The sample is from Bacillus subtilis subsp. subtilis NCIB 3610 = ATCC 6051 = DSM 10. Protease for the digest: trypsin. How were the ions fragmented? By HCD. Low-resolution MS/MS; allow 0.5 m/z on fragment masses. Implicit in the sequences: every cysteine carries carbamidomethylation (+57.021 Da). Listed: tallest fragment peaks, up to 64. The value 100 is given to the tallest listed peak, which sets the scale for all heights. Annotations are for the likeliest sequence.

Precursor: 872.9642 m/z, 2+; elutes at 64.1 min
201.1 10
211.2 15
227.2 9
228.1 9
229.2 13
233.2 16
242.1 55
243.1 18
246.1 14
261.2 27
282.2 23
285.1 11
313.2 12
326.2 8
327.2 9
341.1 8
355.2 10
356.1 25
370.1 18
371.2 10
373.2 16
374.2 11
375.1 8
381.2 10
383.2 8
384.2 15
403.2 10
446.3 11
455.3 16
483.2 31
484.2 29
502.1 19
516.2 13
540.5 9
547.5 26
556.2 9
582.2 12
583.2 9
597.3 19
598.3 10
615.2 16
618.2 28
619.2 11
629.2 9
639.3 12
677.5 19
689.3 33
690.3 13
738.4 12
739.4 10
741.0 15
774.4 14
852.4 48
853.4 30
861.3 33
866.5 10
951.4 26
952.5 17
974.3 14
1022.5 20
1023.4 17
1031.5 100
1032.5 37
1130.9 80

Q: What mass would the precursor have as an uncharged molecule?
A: 1743.914 Da, the result of (m/z minus 1.00728) times 2.

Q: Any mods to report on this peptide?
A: No, nothing to report.

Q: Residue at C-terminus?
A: R, that is, arginine.

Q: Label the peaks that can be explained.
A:
  403.2 y3+
  516.2 y4+
  774.4 y6+
  861.3 y7+
  974.3 y8+
  1031.5 y9+
  1130.9 y10+
  261.2 b2+
  502.1 b4+
  615.2 b5+
  356.1 b3-H2O+
  597.3 b5-H2O+
  866.5 b8-H2O+
  233.2 a2+
  1032.5 y9+ isotope

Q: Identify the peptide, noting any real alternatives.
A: EMLQLVGLSEELLDR
Estimated confidence: secure

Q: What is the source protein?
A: Energy-coupling factor transporter ATP-binding protein EcfA2 (ecfAB, P70970), residues 114 to 128.

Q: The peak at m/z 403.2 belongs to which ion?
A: m/z 403.2 is identified as y3+, representing the last 3 residues (LDR), charge 1+.

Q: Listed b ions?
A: b2, b4 and b5.

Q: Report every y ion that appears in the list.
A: y3, y4, y6, y7, y8, y9 and y10.